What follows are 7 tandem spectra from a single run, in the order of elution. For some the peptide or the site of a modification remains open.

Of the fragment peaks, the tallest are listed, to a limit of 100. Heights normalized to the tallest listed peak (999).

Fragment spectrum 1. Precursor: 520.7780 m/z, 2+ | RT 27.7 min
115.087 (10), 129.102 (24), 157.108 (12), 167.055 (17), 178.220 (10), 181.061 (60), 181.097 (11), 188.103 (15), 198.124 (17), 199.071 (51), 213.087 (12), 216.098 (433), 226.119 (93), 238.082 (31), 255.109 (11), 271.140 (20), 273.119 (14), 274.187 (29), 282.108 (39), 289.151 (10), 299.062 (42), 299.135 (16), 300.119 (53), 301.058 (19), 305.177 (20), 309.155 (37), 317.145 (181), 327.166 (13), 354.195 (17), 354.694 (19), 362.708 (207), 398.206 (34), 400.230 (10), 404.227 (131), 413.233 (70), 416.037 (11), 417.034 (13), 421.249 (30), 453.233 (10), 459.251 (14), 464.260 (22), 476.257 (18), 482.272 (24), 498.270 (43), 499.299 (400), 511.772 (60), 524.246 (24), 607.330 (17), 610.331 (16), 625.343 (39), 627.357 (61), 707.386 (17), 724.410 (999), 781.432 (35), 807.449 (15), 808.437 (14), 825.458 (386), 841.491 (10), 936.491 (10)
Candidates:
#1 SQTPQPQRV	99%
PTMs: none
Calculated mass: 1039.5411 Da
Intensity explained: 84%
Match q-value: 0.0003
Residues the ladder does not order: S1-Q2, P6-Q7, R8-V9
Fragment annotation: a2 at 188.103; PQ-CO internal at 198.124; b2-NH3 at 199.071; b2 at 216.098; PQ internal at 226.119; y2 at 274.187; a3 at 289.151; b3-H2O at 299.135; b3-NH3 at 300.119; QTP-H2O internal at 309.155; b3 at 317.145; QTP internal at 327.166; y6-NH3^2 at 354.195; y6^2 at 362.708; y7-H2O^2 at 404.227; y7^2 at 413.233; b8-H2O^2 at 453.233; y4-NH3 at 482.272; y4 at 499.299; prec-H2O^2 at 511.772; b5-H2O at 524.246; PQPQR internal at 607.330; y5-NH3 at 610.331; y5 at 627.357; y6-NH3 at 707.386; y6 at 724.410; y7-H2O at 807.449; y7-NH3 at 808.437; y7 at 825.458; y8-NH3 at 936.491

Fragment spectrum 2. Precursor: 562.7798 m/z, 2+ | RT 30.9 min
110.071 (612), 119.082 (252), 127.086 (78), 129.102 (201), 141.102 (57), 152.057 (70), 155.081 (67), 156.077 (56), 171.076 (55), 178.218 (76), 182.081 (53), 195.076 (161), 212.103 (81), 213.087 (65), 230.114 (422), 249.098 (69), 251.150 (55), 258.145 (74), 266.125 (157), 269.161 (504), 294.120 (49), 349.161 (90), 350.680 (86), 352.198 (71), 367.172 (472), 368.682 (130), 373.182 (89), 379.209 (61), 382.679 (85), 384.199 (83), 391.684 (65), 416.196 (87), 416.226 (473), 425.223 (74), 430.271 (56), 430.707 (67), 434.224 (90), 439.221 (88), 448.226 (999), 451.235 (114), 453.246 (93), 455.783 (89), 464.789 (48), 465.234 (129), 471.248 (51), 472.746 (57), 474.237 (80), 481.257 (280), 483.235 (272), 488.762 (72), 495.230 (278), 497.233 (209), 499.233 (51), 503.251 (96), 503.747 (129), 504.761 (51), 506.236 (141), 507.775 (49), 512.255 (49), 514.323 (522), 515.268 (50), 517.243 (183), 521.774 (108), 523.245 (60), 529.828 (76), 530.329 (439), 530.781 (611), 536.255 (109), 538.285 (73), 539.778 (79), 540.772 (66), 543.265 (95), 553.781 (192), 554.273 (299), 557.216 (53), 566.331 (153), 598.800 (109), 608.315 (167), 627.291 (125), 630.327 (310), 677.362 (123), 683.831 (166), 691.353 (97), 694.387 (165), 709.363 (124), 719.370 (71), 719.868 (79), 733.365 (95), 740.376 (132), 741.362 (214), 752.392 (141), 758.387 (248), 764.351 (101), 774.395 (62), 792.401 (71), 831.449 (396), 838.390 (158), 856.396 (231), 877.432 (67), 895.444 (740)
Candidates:
#1 TQHQLTM(ox)HI	99%
PTMs: oxidation on M7
Calculated mass: 1123.5444 Da
Intensity explained: 57%
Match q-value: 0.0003
Residues the ladder does not order: none
Fragment annotation: immonium H at 110.071; b2-H2O at 212.103; b2-NH3 at 213.087; b2 at 230.114; y2-H2O at 251.150; QH internal at 266.125; y2 at 269.161; b3-H2O at 349.161; y3-CH4SO at 352.198; b3 at 367.172; HQL internal at 379.209; y3 at 416.196; y7-CH4SO^2 at 416.226; y7-H2O^2 at 439.221; y7^2 at 448.226; y4-CH4SO at 453.246; b4 at 495.230; b8^2 at 497.233; y4-H2O at 499.233; y8-H2O^2 at 503.251; y8-NH3^2 at 503.747; y8^2 at 512.255; y4 at 517.243; prec-CH4SO^2 at 530.781; y5-CH4SO at 566.331; b5 at 608.315; y5 at 630.327; b6-H2O at 691.353; y6-CH4SO at 694.387; b6 at 709.363; y6-H2O at 740.376; y6-NH3 at 741.362; y6 at 758.387; b7-CH4SO at 792.401; y7-CH4SO at 831.449; b7-H2O at 838.390; b7 at 856.396; y7-H2O at 877.432; y7 at 895.444

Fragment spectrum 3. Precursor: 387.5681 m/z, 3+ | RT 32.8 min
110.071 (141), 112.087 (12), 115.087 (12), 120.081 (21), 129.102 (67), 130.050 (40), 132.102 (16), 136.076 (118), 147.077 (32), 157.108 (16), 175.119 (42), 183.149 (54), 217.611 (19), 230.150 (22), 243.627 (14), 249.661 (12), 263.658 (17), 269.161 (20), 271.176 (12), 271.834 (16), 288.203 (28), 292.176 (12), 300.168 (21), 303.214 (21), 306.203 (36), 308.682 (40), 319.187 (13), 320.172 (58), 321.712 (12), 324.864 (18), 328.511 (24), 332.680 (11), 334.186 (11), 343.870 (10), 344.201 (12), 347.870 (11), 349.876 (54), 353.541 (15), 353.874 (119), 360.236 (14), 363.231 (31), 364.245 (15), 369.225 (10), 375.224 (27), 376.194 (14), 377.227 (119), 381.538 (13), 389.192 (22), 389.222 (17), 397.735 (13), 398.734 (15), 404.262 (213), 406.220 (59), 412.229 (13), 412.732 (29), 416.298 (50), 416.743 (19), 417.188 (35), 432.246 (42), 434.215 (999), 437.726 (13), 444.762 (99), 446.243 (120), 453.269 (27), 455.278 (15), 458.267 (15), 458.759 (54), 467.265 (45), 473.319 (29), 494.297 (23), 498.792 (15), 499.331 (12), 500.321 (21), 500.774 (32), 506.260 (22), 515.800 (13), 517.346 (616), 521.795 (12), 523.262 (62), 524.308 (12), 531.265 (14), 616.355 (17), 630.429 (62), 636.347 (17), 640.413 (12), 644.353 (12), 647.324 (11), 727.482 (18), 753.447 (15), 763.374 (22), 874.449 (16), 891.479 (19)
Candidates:
#1 RYNPITKRI	99%
PTMs: none
Calculated mass: 1159.6826 Da
Intensity explained: 50%
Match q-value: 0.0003
Residues the ladder does not order: R1-Y2
Fragment annotation: immonium R-NH3 at 112.087; y1 at 132.102; immonium Y at 136.076; b3^2 at 217.611; TK internal at 230.150; y2-NH3 at 271.176; y2 at 288.203; a2 at 292.176; b2 at 320.172; y6^2 at 364.245; a3 at 406.220; y3 at 416.298; b3-NH3 at 417.188; b3 at 434.215; y4-H2O at 499.331; y4-NH3 at 500.321; y4 at 517.346; b4 at 531.265; a5 at 616.355; y5 at 630.429; b5 at 644.353; y6 at 727.482

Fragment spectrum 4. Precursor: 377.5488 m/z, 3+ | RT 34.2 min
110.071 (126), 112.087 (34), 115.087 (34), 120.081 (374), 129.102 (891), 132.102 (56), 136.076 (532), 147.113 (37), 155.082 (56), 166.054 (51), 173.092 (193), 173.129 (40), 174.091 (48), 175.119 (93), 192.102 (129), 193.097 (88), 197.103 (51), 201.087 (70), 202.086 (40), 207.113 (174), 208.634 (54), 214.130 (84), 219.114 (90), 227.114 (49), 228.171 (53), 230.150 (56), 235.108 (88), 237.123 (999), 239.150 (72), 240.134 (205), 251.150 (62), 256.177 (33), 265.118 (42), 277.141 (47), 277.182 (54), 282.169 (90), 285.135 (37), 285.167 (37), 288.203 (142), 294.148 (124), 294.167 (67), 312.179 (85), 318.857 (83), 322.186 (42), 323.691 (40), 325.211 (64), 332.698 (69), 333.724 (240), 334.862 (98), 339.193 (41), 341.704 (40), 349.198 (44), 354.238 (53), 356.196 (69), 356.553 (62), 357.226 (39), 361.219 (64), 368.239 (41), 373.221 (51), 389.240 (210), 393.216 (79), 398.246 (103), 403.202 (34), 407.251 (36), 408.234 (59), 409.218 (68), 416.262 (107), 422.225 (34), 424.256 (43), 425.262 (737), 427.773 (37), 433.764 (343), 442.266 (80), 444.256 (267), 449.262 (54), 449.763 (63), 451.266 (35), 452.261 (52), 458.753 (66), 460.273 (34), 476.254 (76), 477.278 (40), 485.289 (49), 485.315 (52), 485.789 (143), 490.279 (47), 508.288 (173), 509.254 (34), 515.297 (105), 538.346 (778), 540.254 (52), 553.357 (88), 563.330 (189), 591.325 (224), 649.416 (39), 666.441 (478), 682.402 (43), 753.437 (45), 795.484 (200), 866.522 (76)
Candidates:
#1 TYAEKLHRL	99%
PTMs: none
Calculated mass: 1129.6244 Da
Intensity explained: 52%
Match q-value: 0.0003
Residues the ladder does not order: none
Fragment annotation: immonium H at 110.071; immonium R-NH3 at 112.087; y1 at 132.102; immonium Y at 136.076; AE-CO internal at 173.092; AE internal at 201.087; YA-CO internal at 207.113; YA internal at 235.108; a2 at 237.123; LH internal at 251.150; b2 at 265.118; y2 at 288.203; HR internal at 294.167; y5-NH3^2 at 325.211; y5^2 at 333.724; y6-H2O^2 at 389.240; y6^2 at 398.246; y3-H2O at 407.251; y3-NH3 at 408.234; b7^2 at 422.225; y3 at 425.262; y7^2 at 433.764; AEKL internal at 442.266; EKLH internal at 508.288; y8^2 at 515.297; y4 at 538.346; y5-NH3 at 649.416; y5 at 666.441; y6 at 795.484; y7 at 866.522

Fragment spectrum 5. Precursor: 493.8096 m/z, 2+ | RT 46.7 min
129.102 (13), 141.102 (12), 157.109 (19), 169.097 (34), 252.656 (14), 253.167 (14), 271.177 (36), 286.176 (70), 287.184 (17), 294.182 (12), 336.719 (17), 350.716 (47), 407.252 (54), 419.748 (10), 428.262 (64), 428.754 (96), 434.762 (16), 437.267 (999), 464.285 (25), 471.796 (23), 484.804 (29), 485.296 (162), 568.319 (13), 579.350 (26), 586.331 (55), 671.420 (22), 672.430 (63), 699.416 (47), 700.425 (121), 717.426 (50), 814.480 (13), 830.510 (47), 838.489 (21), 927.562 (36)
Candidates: unidentified

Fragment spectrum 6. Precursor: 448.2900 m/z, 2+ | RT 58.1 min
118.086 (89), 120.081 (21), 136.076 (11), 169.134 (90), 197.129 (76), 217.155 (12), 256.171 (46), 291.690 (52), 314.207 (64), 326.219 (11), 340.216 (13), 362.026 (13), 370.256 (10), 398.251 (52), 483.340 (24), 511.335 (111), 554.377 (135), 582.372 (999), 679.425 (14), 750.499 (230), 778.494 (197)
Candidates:
#1 RQILAPVV	50%
#2 RQLLAPVV	50%
These differ only by I and L, which have the same mass.
Fragment annotation, assuming the first: y1 at 118.086; PV-CO internal at 169.134; PV internal at 197.129; y2 at 217.155; b4^2 at 256.171; b5^2 at 291.690; y3 at 314.207; b6^2 at 340.216; a3 at 370.256; b3 at 398.251; a4 at 483.340; b4 at 511.335; a5 at 554.377; b5 at 582.372; b6 at 679.425; a7 at 750.499; b7 at 778.494

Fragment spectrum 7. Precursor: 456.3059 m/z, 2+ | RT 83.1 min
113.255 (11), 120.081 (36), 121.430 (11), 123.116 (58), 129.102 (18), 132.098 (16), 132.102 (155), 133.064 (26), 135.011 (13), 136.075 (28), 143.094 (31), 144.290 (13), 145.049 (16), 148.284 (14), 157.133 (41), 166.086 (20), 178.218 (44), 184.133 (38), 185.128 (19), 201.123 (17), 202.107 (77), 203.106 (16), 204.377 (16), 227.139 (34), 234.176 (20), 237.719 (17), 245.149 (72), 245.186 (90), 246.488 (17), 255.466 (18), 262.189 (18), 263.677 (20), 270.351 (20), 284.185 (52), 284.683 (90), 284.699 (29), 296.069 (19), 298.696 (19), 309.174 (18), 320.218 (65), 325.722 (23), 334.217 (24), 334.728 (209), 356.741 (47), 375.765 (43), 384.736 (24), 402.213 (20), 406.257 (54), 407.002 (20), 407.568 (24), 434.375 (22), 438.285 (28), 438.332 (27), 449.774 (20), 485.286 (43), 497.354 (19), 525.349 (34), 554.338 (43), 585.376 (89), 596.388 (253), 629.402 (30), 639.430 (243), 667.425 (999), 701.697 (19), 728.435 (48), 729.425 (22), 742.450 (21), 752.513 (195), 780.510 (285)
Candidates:
#1 ALRALAAIL	90%
#2 ARALLAALL	5%
More than one peptide fits the precursor and some of the fragments.
PTMs: none
Calculated mass: 910.5964 Da
Intensity explained: 56%
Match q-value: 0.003
Residues the ladder does not order: A1-L2, R3-L5
Fragment annotation, assuming the first: y1 at 132.102; a2 at 157.133; b2 at 185.128; y2 at 245.186; b6^2 at 298.696; b7^2 at 334.217; a5 at 497.354; b5 at 525.349; b6 at 596.388; a7 at 639.430; b7 at 667.425; a8 at 752.513; b8 at 780.510

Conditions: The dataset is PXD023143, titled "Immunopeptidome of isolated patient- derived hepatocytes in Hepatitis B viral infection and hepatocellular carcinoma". Sample: Homo sapiens. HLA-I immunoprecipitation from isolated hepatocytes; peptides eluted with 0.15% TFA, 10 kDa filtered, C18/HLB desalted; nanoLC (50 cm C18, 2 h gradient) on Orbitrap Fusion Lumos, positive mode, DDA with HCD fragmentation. Sample conditions: extract: HLA-I bound peptides (immunoprecipitation). Which protease was used? None; the peptides were measured undigested. Instrument: Orbitrap Fusion Lumos; fragmentation: HCD.